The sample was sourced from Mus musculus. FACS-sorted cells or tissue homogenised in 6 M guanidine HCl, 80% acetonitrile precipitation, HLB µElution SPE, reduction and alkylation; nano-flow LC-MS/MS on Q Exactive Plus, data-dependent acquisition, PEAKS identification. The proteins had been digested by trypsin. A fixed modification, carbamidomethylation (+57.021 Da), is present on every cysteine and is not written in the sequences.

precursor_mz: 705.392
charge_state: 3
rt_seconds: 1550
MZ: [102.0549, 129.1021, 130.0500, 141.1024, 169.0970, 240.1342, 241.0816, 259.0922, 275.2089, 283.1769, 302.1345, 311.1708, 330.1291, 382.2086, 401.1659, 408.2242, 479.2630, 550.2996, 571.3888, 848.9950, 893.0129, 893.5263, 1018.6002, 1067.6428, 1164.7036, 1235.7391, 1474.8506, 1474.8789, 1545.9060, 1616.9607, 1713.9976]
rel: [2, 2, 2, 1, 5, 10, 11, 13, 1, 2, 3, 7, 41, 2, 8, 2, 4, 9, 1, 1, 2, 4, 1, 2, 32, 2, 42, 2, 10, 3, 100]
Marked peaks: 102.0549 is a1+, 129.1021 is y1-H2O+, 130.0500 is b1+, 141.1024 is internal AP-CO, 169.0970 is internal AP, 240.1342 is internal AAP, 241.0816 is b2-H2O+, 259.0922 is b2+, 275.2089 is y2+, 302.1345 is a3+, 311.1708 is internal AAPA, 330.1291 is b3+, 401.1659 is b4+, 408.2242 is internal PAAPA, 479.2630 is internal PAAPAA, 571.3888 is y5+, 848.9950 is y18-NH3++, 893.0129 is y19++, 1067.6428 is y10+, 1164.7036 is y11+, 1235.7391 is y12+, 1474.8789 is y15+, 1545.9060 is y16+, 1616.9607 is y17+, 1713.9976 is y18+
Candidate sequences:
1. [+42.0106]-SEAAPAAPAAAPPAEKAPAKKK [0.99]
Mods: acetylation on the N-terminus; Bond coverage: 12 of 21; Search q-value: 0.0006; Protein match: Histone H1.2 (H1-2, P15864); Residues: 2-23; Species: Mus musculus; Stretches of unproven order: P8-A10, P13-A17, P18-K20